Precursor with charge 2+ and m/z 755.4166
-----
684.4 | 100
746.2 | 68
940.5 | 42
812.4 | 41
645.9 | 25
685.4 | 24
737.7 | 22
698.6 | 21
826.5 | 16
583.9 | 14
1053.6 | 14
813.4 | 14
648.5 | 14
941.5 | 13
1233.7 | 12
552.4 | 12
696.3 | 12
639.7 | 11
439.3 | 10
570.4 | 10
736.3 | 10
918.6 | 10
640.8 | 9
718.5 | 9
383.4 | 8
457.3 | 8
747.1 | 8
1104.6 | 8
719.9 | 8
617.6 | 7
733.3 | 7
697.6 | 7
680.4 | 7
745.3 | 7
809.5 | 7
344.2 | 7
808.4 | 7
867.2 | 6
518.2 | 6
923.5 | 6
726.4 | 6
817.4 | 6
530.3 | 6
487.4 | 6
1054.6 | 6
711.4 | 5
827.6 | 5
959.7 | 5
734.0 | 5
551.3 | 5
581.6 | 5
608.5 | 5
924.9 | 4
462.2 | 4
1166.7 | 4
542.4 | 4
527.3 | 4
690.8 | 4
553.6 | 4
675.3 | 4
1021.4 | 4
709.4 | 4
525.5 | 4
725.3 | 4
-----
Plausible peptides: {"TLELLQQPGFHAR": "99%"}
Precursor mass error: +5.7 ppm | Matched intensity: 65% | Cleavages seen: 8 of 12 | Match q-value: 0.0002 | From protein: Glutamate-1-semialdehyde 2,1-aminomutase (hemL, A0A1E7YK46) | Protein's organism: Acidithiobacillus caldus | Precursor neutral mass: 1508.819 Da | Order taken from the database: T1-L2, P8-G9, H11-R13
Matched peaks: [(344.2, "b3"), (383.4, "y3"), (439.3, "b4-H2O"), (457.3, "b4"), (527.3, "y9^2+"), (530.3, "y4"), (542.4, "a5"), (552.4, "b5-H2O"), (553.6, "b5-H2O M+1"), (570.4, "b5"), (583.9, "y10^2+"), (648.5, "y11^2+"), (680.4, "b6-H2O"), (684.4, "y6"), (685.4, "y6 M+1"), (698.6, "b6"), (746.2, "precursor-H2O^2+"), (808.4, "b7-H2O"), (809.5, "b7-NH3"), (812.4, "y7"), (813.4, "y7 M+1"), (826.5, "b7"), (827.6, "b7 M+1"), (940.5, "y8"), (941.5, "y8 M+1"), (1053.6, "y9"), (1054.6, "y9 M+1"), (1166.7, "y10")]

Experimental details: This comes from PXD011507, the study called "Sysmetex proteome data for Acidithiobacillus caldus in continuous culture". Organism: Acidithiobacillus caldus. Recorded for this sample: strain: DSM 8584; genome: GCF_000175575.2; setting: axenic continuous culture, 38 °C; medium: Mackintosh basal salt medium with 5 mM potassium tetrathionate, pH 2.0. Digestion was done with trypsin. Precursors were fragmented using CID; instrument: LTQ Orbitrap Elite. MS2 resolution: low (0.5 m/z tolerance).